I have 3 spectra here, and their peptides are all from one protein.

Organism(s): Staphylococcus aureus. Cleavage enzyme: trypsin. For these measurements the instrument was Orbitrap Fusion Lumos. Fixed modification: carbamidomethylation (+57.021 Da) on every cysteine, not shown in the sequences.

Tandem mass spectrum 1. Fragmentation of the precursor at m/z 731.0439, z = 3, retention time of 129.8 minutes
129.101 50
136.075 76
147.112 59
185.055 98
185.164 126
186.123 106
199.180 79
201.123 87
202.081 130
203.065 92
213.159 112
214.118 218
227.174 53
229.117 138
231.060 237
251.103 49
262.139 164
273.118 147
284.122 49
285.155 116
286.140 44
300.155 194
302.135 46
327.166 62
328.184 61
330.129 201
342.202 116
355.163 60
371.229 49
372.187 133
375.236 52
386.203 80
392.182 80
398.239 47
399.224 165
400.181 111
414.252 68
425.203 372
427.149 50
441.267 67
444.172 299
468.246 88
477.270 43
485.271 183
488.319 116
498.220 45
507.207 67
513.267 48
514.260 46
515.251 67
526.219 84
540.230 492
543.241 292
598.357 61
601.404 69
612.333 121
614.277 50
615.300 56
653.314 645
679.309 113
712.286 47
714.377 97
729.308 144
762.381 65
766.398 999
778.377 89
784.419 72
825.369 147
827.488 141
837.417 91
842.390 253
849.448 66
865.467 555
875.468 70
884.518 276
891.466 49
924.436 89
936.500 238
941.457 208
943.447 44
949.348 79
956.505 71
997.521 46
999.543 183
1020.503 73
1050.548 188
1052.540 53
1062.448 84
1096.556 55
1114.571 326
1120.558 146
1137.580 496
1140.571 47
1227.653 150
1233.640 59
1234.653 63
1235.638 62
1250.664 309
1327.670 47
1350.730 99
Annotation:
766.398	y6
653.314	y5
865.467	y7
1137.580	y10
540.230	y4
425.203	y3
1250.664	y11
444.172	b4
543.241	b5
842.390	b8
936.500	y8
231.060	b2
214.118	internal VN
941.457	b9
330.129	b3
300.155	internal ADL
1050.548	y9
399.224	internal VADL
262.139	y2
825.369	b8-NH3
273.118	internal SNA
1120.558	y10-NH3
729.308	b7
229.117	internal DL
372.187	internal SNAV
202.081	internal SN
185.164	internal LV-CO
342.202	internal IID
285.155	internal NVA
213.159	internal LV
400.181	internal NVAD
186.123	internal VN-CO
203.065	a2
924.436	b9-NH3
201.123	internal IS
526.219	b5-NH3
386.203	internal ISNA
392.182	internal IDY
199.180	internal II-CO
136.075	immonium Y
507.207	internal IDYD
1234.653	y11-NH3 iso1
328.184	internal DLV
1233.640	y11-NH3
147.112	y1
227.174	internal II
427.149	b4-NH3
614.277	b6
129.101	y1-H2O
712.286	b7-NH3
398.239	internal NAVI
302.135	a3
286.140	internal VAD
Sequence: DDVNVADLVISNAVIIDYDK (prob. 99%)

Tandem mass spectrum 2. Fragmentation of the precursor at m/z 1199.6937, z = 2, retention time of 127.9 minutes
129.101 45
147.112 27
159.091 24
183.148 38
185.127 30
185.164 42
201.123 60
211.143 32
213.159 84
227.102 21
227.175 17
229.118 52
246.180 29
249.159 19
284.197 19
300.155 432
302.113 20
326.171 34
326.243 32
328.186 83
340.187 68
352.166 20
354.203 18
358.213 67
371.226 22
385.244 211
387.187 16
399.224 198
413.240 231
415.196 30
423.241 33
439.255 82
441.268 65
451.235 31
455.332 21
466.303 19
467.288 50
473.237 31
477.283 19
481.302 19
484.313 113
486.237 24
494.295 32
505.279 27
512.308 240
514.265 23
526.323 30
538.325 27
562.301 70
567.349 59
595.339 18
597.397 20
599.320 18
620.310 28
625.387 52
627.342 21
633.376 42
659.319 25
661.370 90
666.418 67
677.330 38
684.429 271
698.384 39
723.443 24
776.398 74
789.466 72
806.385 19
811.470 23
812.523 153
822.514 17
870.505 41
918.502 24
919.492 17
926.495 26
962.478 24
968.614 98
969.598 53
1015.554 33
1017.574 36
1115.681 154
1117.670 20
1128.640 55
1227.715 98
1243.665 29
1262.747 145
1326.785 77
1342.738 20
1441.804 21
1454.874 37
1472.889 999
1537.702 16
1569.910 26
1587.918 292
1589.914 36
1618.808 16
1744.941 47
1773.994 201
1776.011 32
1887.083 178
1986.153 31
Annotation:
1472.889	y13
300.155	b3
1587.918	y14
684.429	y6
512.308	b5
413.240	b4
385.244	a4
1773.994	y15
399.224	internal ADIV
1887.083	y16
1115.681	y10
812.523	y7
1262.747	y11
484.313	a5
968.614	y9
661.370	internal PIFFGV
213.159	internal IV
328.186	internal DIV
439.255	internal PELV
562.301	internal PIFFG
340.187	internal PEL
666.418	y6-H2O
358.213	internal PIF
441.268	internal DIVL
201.123	internal DI-CO
229.118	internal DI
625.387	b6
129.101	y1-H2O
185.164	internal IV-CO
183.148	internal PI-CO
1454.874	y13-H2O
326.171	internal DPI
211.143	internal PI
494.295	b5-H2O
326.243	internal IVL
1986.153	y17
473.237	internal DPIF
451.235	internal FFGV
185.127	b2
415.196	internal LWD
246.180	y2
538.325	internal PELVV
505.279	internal PIFF
147.112	y1
926.495	b8
1569.910	y14-H2O
159.091	immonium W
811.470	b7
514.265	internal VLWD
227.102	internal PE
597.397	a6
302.113	internal WD
352.166	internal FFG
Sequence: LADIVLWDPIFFGVKPELVVK (prob. 99%)

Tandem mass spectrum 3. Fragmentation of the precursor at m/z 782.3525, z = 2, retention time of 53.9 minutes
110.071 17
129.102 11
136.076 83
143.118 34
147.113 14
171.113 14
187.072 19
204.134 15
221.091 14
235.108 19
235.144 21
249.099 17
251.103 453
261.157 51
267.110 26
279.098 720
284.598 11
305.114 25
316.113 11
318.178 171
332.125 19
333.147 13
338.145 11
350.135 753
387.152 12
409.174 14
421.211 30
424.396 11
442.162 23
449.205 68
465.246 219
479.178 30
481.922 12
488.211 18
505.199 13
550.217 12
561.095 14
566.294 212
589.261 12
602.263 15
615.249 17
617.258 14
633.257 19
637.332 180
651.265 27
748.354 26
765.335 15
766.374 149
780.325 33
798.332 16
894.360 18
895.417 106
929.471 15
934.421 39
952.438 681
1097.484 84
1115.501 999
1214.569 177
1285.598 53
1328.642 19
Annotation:
1115.501	y11
350.135	b3
279.098	b2
952.438	y10
251.103	a2
465.246	y5
566.294	y6
637.332	y7
1214.569	y12
318.178	y4
766.374	y8
895.417	y9
1097.484	y11-H2O
136.076	immonium Y
449.205	b4
1285.598	y13
261.157	y3
934.421	y10-H2O
143.118	internal AV-CO
780.325	b7-H2O
479.178	internal YGEE
421.211	a4
235.108	internal YA
332.125	b3-H2O
187.072	internal GE
798.332	b7
204.134	y2
147.113	y1
221.091	internal YG
171.113	internal AV
387.152	internal GEEA
129.102	y1-H2O
316.113	internal GEE
Sequence: DYAVYGEEATFGGGK (prob. 99%)

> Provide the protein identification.
Urease subunit alpha (ureC, P67403).

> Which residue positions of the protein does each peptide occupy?
DYAVYGEEATFGGGK (36-50), DDVNVADLVISNAVIIDYDK (65-84), LADIVLWDPIFFGVKPELVVK (433-453).

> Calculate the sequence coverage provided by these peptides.
Sequence coverage is 10% (56 of 571 residues).